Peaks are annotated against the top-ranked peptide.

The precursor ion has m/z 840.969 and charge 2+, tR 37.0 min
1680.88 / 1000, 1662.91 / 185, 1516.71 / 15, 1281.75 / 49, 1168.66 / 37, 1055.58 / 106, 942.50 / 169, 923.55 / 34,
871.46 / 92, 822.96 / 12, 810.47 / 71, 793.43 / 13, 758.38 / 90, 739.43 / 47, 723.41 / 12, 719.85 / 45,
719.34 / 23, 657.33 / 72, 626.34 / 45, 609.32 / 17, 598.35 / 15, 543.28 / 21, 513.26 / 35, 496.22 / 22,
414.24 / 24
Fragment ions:
| m/z | ion |
|---|---|
| 414.24 | y4 |
| 513.26 | b5 |
| 543.28 | y5 |
| 598.35 | a6 |
| 609.32 | b6-NH3 |
| 626.34 | b6 |
| 657.33 | y6 |
| 739.43 | b7 |
| 758.38 | y7 |
| 793.43 | b8-NH3 |
| 810.47 | b8 |
| 871.46 | y8 |
| 923.55 | b9 |
| 942.50 | y9 |
| 1055.58 | y10 |
| 1168.66 | y11 |
| 1281.75 | y12 |
Peptide candidates:
  QDGVLLLALTNEPAAR (0.99)
Mods: none
Molecular formula: C73H125N21O24
Calculated monoisotopic mass: 1679.9206 Da
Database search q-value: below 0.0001
Source protein: Fatty acid synthase subunit alpha (PDIGIT_LOCUS13350, A0A9W4UQV6)
Residues: 258-273
Precursor neutral mass: 1679.923 Da
Residues the ladder does not order: Q1-V4, P13-R16

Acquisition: Organism: Periconia digitata. Proteomic data were generated to support genome annotation of the fungus Periconia digitata, grown in several liquid media. Mycelium proteins were extracted sequentially with different buffers and analysed by LC-MS/MS. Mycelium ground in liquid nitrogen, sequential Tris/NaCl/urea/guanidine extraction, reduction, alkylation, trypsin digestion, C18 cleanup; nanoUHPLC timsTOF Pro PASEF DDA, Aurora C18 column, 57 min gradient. Conditions of this sample: strain: Y3 (CNCM I-4278); material: mycelium. Protein cleavage by trypsin. The mass spectrometer used for acquisition was timsTOF Pro.